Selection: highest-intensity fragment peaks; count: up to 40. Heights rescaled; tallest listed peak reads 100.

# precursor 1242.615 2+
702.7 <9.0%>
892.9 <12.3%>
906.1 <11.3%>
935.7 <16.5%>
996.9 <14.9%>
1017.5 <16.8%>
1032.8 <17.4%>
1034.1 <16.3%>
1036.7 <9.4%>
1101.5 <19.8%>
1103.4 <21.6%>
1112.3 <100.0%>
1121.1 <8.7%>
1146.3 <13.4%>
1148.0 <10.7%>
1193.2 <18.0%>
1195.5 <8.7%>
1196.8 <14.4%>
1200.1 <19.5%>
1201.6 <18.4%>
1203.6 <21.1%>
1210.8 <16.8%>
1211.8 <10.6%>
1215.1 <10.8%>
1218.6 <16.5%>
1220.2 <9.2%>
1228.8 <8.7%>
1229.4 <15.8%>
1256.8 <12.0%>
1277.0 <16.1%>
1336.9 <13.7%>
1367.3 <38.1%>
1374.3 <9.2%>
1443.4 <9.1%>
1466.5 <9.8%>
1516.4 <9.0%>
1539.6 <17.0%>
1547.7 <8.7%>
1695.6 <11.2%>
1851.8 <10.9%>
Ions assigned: 702.7 = y6; 1032.8 = y10; 1193.2 = y22++; 1210.8 = b11; 1211.8 = b11 iso1; 1539.6 = b14
Match: VYPEGSSDEFVEISAGDLVVFPK
Confidence: 90%
Molecular formula: C114H170N24O38; Matched intensity: 14%; Bonds covered: 5 of 22; From protein: (S)-ureidoglycine aminohydrolase cupin domain-containing protein (SELMODRAFT_143029, D8R2L5); Residues: 64-86; Stretches of unproven order: Y2-V11, E12-I13, A15-D17, L18-K23

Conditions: Biological source: Selaginella moellendorffii. Experimental condition: run type: fraction series; material: green tissue; extract: native protein extract, size exclusion chromatography; fraction: SEC fraction 40. Digestion: trypsin. What were the spectra measured on? Orbitrap Fusion Lumos. The fragment scans are low resolution (about ±0.5 m/z).